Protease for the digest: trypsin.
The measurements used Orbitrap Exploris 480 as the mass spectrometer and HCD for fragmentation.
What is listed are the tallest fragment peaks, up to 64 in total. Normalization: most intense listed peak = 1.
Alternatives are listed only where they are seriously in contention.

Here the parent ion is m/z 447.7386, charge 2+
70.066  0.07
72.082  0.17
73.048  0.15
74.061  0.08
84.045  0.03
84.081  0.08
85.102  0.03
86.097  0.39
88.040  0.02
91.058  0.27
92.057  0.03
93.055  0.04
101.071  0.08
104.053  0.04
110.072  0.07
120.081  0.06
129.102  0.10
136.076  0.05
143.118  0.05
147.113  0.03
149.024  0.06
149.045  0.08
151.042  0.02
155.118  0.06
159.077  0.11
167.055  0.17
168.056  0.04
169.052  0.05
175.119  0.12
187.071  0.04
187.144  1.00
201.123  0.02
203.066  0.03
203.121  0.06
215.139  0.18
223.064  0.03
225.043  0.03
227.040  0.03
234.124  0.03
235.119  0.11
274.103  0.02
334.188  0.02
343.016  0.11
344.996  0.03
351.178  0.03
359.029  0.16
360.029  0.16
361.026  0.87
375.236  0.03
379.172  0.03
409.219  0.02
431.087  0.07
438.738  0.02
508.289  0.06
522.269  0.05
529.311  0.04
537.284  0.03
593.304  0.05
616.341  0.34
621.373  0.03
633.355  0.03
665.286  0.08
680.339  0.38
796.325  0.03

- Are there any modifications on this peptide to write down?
  Yes. Modification entry: oxidation on M5.

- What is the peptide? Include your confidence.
  TLSAM(ox)LSR (confident)

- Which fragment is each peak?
  - y1, 175.119
- y3, 375.236
- y4, 522.269
- y5, 593.304
- y6, 680.339
- b2, 215.139
- y5-64, 529.311
- y6-64, 616.341
- a1, 74.061
- a2, 187.144
- precursor-18^2, 438.738
- Imm-L/I, 86.097
- Imm-M, 104.053

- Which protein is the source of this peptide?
  Polysaccharide export protein (Pden_1559, A1B2B5), residues 206 to 213.

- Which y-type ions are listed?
  y1, y3, y4, y5 and y6.

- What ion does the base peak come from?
  For m/z 187.144, the assignment is a2: the first 2 residues (TL), charge 1+, minus CO.

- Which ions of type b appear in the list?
  b2.